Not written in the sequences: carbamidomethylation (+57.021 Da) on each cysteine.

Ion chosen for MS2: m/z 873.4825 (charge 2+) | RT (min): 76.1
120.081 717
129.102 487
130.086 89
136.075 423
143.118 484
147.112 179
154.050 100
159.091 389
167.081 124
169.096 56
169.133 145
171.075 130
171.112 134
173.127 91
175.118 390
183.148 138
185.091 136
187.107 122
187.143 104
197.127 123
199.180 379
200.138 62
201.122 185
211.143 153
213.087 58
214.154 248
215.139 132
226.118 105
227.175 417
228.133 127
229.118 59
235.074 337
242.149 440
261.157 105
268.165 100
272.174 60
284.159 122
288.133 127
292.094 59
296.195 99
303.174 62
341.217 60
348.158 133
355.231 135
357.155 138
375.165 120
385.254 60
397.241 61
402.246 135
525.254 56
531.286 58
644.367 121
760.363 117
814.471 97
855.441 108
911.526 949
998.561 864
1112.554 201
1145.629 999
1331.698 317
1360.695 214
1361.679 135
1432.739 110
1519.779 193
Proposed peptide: LLSTWFSPGLLEVQR
Posterior probability: 99%
Molecular formula: C82H128N20O22
Precursor mass error: -0.4 ppm
Share of listed intensity explained: 62%
Protein: Malonyl-coa decarboxylase (PHATRDRAFT_10799, B7FUG2)
Position in protein: 12-26
Observed mass: 1744.950 Da
Order taken from the database: G9-L10
Peak assignments: [(175.118, "y1 +R"), (303.174, "y2 +Q"), (402.246, "y3 +V"), (531.286, "y4 +E"), (644.367, "y5 +L"), (814.471, "y7 +GL"), (911.526, "y8 +P"), (998.561, "y9 +S"), (1145.629, "y10 +F"), (1331.698, "y11 +W"), (1432.739, "y12 +T"), (1519.779, "y13 +S"), (227.175, "b2 +LL"), (296.195, "b3-H2O"), (397.241, "b4-H2O"), (199.180, "a2"), (143.118, "GL-CO internal"), (167.081, "SP-H2O internal"), (171.112, "GL internal"), (173.127, "LS-CO internal"), (185.091, "SP internal"), (200.138, "VQ-CO internal"), (201.122, "LS internal"), (228.133, "VQ internal"), (229.118, "EV internal"), (268.165, "PGL internal"), (288.133, "TW internal"), (357.155, "STW-H2O internal"), (375.165, "STW internal"), (120.081, "imm. F"), (159.091, "imm. W")]

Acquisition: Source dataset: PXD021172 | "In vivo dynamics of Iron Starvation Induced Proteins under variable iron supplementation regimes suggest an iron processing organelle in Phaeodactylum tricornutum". The sample originates from Phaeodactylum tricornutum. Experimental condition: material: cells. Proteins were digested with trypsin. The measurements were made on Q Exactive Plus.